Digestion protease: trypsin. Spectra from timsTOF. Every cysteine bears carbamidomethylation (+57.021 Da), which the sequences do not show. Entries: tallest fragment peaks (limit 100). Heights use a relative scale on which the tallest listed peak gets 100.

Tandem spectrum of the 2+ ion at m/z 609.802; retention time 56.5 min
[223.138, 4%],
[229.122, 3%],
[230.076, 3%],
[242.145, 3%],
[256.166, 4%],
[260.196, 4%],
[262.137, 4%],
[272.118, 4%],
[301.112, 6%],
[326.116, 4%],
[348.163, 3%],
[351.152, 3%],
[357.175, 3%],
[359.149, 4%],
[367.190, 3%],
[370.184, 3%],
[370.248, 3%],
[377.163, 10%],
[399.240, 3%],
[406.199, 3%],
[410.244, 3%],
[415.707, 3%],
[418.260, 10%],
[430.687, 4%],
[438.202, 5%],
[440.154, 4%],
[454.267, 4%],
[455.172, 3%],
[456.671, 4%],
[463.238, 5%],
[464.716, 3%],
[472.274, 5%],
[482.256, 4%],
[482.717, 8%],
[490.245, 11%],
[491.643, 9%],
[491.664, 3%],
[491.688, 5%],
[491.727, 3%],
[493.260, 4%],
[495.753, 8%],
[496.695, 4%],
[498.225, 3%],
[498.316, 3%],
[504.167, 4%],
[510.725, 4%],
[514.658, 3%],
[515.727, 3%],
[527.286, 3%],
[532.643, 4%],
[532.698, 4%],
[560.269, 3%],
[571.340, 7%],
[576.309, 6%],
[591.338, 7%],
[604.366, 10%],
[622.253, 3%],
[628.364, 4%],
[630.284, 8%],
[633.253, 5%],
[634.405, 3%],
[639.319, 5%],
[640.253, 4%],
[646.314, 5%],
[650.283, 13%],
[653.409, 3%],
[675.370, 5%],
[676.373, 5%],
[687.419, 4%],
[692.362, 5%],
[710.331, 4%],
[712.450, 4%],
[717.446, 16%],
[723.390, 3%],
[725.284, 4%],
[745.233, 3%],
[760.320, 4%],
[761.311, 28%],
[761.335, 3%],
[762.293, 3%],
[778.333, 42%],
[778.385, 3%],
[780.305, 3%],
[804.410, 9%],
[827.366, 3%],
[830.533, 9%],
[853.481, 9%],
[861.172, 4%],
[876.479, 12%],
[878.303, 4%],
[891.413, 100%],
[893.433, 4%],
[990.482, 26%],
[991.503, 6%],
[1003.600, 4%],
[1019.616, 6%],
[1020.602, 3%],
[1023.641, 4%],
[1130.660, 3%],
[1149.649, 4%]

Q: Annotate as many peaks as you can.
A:
y2 +DK	262.137
y3 +D	377.163
y4 +L	490.245
y5 +C	650.283
y6 +Q	778.333
y7 +L	891.413
y8 +V	990.482
y8^2	495.753
y3-18	359.149
y5-17	633.253
y6-18	760.320
y6-17	761.311

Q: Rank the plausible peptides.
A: DLVLQCLDDK, 99%

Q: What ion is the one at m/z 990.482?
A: The peak at m/z 990.482 is assigned to y8, which represents the last 8 residues (VLQCLDDK), charge 1+.